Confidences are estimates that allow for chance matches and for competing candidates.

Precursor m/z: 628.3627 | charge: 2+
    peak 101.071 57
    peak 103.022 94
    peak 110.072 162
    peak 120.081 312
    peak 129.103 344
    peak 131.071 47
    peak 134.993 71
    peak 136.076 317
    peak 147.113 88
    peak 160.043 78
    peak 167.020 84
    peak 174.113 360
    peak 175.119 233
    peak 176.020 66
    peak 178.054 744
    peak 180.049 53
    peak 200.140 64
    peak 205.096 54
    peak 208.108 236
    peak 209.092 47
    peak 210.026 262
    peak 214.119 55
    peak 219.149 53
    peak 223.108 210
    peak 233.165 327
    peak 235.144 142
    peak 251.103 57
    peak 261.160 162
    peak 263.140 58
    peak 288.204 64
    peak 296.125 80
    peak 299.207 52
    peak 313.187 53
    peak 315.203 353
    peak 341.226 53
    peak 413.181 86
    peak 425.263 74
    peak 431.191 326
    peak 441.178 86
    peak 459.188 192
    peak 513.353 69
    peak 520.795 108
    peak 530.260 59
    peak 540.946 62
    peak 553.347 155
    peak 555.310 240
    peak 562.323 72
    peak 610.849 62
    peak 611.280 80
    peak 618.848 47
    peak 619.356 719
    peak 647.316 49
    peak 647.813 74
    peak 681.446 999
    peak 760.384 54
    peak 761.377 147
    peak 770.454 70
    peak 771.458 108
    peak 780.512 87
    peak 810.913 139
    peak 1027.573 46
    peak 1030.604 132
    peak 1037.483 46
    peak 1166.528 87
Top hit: QPSYVPAPLRK
Certainty: 0.98
Modified residues: none
Elemental formula: C58H94N16O15
Precursor mass error: +1.9 ppm
Matched intensity: 37%
Protein match: LIM domain only protein 7 (LMO7, Q8WWI1)
Protein positions: 320-330
Taxon: Homo sapiens
Order not shown by the fragments: Q1-P2, S3-Y4, P6-A7, P8-R10
Peak assignments: 101.071 (a1); 129.103 (y1-H2O); 136.076 (imm. Y); 147.113 (y1); 208.108 (b2-H2O); 209.092 (b2-NH3); 296.125 (b3-NH3); 341.226 (y6^2+); 459.188 (b4-NH3); 513.353 (y4); 555.310 (b10^2+); 619.356 (p-H2O^2+); 681.446 (y6); 780.512 (y7); 1030.604 (y9)

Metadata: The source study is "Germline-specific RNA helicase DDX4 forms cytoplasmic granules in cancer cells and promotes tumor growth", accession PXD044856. The sample derives from Homo sapiens. Protein cleavage by trypsin. Acquisition details: instrument LTQ Orbitrap Elite, fragmentation HCD.